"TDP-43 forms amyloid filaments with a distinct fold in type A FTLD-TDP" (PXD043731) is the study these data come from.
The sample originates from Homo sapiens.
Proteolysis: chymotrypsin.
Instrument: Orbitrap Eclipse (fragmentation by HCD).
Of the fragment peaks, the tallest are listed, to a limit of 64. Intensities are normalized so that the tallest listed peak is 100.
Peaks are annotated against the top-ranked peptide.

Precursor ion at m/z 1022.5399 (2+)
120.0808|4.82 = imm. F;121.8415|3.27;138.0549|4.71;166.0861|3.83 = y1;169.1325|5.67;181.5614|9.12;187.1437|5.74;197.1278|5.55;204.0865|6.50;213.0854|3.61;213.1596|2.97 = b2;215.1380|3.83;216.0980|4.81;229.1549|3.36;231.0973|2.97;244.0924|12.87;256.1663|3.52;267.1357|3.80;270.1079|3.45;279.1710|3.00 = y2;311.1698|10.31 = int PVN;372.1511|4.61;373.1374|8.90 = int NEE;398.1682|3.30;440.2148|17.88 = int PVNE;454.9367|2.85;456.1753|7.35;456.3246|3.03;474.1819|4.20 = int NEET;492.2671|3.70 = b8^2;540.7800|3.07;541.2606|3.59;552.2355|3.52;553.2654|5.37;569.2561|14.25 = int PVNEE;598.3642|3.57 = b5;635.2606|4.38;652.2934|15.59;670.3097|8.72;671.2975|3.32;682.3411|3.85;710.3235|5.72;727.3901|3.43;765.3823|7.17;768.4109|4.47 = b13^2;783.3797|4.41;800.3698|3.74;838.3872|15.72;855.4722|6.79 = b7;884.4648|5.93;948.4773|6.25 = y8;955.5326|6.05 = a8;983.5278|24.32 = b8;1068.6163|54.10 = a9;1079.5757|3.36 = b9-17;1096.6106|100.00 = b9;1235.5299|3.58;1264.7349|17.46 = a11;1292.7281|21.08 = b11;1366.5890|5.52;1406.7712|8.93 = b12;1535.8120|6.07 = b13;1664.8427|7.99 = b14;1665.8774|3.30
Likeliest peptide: VLTQREQQLPVNEETLF
Match confidence: very high, 99%
Molecular formula: C90H146N24O30
Theoretical neutral mass: 2043.0637 Da
Mass error: +0.8 ppm
Backbone bonds with an ion: 11 of 16
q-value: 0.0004
From protein: Pogo transposable element with ZNF domain (POGZ, Q7Z3K3)
Protein positions: 1035-1051
Taxon: Homo sapiens
Residues whose order the peaks leave open: V1-L2, T3-R5, E6-Q7, P10-V11